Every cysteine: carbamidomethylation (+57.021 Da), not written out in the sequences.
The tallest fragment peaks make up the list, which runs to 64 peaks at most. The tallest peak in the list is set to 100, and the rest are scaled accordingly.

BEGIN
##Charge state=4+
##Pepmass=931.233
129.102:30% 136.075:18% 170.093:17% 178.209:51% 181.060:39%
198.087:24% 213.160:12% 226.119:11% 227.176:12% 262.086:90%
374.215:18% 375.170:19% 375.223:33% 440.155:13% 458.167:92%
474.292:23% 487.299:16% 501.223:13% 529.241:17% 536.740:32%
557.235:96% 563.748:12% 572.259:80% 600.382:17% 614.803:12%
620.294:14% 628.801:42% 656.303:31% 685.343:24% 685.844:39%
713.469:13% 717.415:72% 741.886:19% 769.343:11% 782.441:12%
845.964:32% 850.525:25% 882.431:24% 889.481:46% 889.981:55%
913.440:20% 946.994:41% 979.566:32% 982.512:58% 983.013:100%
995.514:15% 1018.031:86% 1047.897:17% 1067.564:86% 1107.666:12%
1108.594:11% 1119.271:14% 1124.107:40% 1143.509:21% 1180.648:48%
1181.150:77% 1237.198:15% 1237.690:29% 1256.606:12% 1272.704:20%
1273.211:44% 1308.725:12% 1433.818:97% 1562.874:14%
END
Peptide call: (+42.01)-NM(+15.99)ITGAAQM(+15.99)DAAILLVAADSGAEPQTKEHLLLAQR
Conf.: very high
Modifications: acetylation on the N-terminus, oxidation on M2 and oxidation on M9
Chemical formula: C158H265N45O54S2
Monoisotopic mass: 3720.8815 Da
Cleavages seen: 19 of 34
Neutral mass: 3720.903 Da
Order not shown by the fragments: N1-A11, G21-A22, P24-T26, A33-R35
Marked peaks:
213.160 LV internal
226.119 PQ internal
227.176 IL internal
374.215 y3
487.299 y4
557.235 b5-H2O
600.382 y5
713.469 y6
717.415 y12 2+
845.964 y15 2+
850.525 y7
889.481 y16 2+
889.981 y16 2+ iso1
946.994 y17 2+
979.566 y8
982.512 y18 2+
983.013 y18 2+ iso1
1018.031 y19 2+
1067.564 y20 2+
1107.666 y9
1124.107 y21 2+
1180.648 y22 2+
1181.150 y22 2+ iso1
1237.198 y23 2+
1237.690 y23 2+ iso1
1272.704 y24 2+
1273.211 y24 2+ iso1
1433.818 y12
1562.874 y13

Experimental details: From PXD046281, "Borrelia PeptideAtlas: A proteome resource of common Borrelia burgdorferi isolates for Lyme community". The sample analysed here came from Borreliella burgdorferi. Recorded for this sample: run type: fraction series; strain: B31-5A4; extract: total proteome, high pH reversed-phase fractionation; fraction: fraction 10.